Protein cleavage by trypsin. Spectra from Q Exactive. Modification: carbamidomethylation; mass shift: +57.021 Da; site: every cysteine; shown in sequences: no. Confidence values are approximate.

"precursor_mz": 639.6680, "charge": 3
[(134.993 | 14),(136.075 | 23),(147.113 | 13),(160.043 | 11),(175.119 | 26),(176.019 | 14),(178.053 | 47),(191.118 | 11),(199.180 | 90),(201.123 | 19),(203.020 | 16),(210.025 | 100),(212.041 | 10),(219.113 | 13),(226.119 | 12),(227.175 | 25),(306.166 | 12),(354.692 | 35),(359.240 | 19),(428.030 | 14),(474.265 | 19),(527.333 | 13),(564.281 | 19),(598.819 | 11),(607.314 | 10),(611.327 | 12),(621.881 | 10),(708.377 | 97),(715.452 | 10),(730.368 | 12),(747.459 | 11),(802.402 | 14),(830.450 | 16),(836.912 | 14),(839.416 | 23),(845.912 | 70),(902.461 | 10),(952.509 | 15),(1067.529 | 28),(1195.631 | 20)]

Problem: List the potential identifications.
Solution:
#1 LLSGTSYKDLMPHDLAR [firm, 99%]

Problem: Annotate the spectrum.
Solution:
| m/z | ion |
|---|---|
| 136.075 | imm(Y) |
| 175.119 | y1 |
| 199.180 | a2 |
| 201.123 | internal LS |
| 227.175 | b2 |
| 306.166 | y5++ |
| 354.692 | y6++ |
| 359.240 | y3 |
| 474.265 | y4 |
| 564.281 | y15+++ |
| 611.327 | y5 |
| 708.377 | y6 |
| 802.402 | y14++ |
| 836.912 | y15-H2O++ |
| 839.416 | y7 |
| 845.912 | y15++ |
| 902.461 | y16++ |
| 952.509 | y8 |
| 1067.529 | y9 |
| 1195.631 | y10 |